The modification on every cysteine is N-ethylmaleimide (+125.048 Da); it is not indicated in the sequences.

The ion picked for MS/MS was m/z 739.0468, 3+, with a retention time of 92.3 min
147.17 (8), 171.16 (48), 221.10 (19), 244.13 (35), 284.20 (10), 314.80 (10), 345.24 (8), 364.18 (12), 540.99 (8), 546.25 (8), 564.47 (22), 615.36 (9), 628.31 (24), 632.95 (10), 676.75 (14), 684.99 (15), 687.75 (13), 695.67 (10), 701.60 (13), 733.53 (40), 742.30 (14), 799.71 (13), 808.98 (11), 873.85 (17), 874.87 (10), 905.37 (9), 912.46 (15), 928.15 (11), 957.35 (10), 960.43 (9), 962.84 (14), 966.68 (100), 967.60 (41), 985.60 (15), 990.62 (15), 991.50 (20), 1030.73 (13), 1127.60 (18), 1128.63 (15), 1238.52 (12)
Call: (ac)-LKGEMMDLQHGSLFLQTPK
Estimated probability: 80%
Close rivals: LK(ac)GEMMDLQHGSLFLQTPK, 5%; another sequence or form, 15%
The peaks do not settle the modification site.
Peaks accounted for under the best match:
147.17 8 y1
171.16 48 b3^2+
221.10 19 unassigned
244.13 35 y2
284.20 10 b2
314.80 10 unassigned
345.24 8 y3
364.18 12 unassigned
540.99 8 unassigned
546.25 8 unassigned
564.47 22 y10^2+
615.36 9 unassigned
628.31 24 y11^2+
632.95 10 b11-18^2+
676.75 14 unassigned
684.99 15 y12^2+
687.75 13 y18^3+
695.67 10 unassigned
701.60 13 unassigned
733.53 40 y6
742.30 14 y13^2+ or b13^2+
799.71 13 unassigned
808.98 11 unassigned
873.85 17 y15^2+
874.87 10 unassigned
905.37 9 unassigned
912.46 15 unassigned
928.15 11 unassigned
957.35 10 unassigned
960.43 9 b8
962.84 14 unassigned
966.68 100 y17^2+
967.60 41 unassigned
985.60 15 unassigned
990.62 15 y9
991.50 20 unassigned
1030.73 13 y18^2+
1127.60 18 y10
1128.63 15 y10 isotope
1238.52 12 unassigned

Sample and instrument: Species listed for the study: Homo sapiens and Mus musculus. Conditions of this sample: extract: in-gel tryptic digest. enzyme=trypsin. MS instrument: Orbitrap Fusion Lumos | fragmentation: HCD. MS2 resolution: low (0.5 m/z tolerance).